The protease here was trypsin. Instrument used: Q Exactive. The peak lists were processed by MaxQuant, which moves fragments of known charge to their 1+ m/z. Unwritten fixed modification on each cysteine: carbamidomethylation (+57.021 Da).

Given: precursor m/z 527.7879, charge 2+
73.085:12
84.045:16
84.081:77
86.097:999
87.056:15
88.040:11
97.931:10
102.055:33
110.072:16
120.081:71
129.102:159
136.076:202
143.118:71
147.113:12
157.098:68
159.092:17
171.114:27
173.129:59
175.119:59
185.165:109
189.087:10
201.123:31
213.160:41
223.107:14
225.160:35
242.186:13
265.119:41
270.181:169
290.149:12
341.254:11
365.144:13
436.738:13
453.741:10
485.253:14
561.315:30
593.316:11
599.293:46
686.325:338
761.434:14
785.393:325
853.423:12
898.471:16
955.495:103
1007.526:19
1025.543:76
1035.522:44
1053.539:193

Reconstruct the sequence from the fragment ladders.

With m/z 527.7879 and charge 2+, the precursor has a neutral mass of 1053.561 Da.

y series, C-terminal end first, starting from the mass of water plus a proton (19.018):
y1 175.119: +156.101 = R
y3 485.253: +310.134 = a gap (could be F + Y, in either order)
y4 599.293: +114.040 = N
y5 686.325: +87.032 = S
y6 785.393: +99.068 = V
y7 898.471: +113.078 = L/I
y8 955.495: +57.024 = G
Beyond the last y ion, up to the whole peptide (MH+): 99.07 = V

Take a proton (1.007) as the start and read the b series from the N-terminus:
b? 157.098: +156.091 = a gap (could be R, or G + V, in either order)
b? 270.181: +113.083 = L/I

From these steps alone: VGLVSN<310.134>R. L stands for leucine or isoleucine, which have the same mass.

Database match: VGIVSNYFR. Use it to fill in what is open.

310.134: YF, 310.132 by calculation
Total: 1053.561 Da calculated, 1053.561 Da from the precursor.

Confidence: confident
Annotation: Imm-L/I 86.097, Imm-N 87.056, Imm-F 120.081, a2 129.102, Imm-Y 136.076, GI-28 internal 143.118, b2 157.098, GI internal 171.114, y1 175.119, IV-28 internal 185.165, IV internal 213.160, a3 242.186, b3 270.181, SNY internal 365.144, y3 485.253, y4 599.293, y5 686.325, y6 785.393, y7 898.471, y8 955.495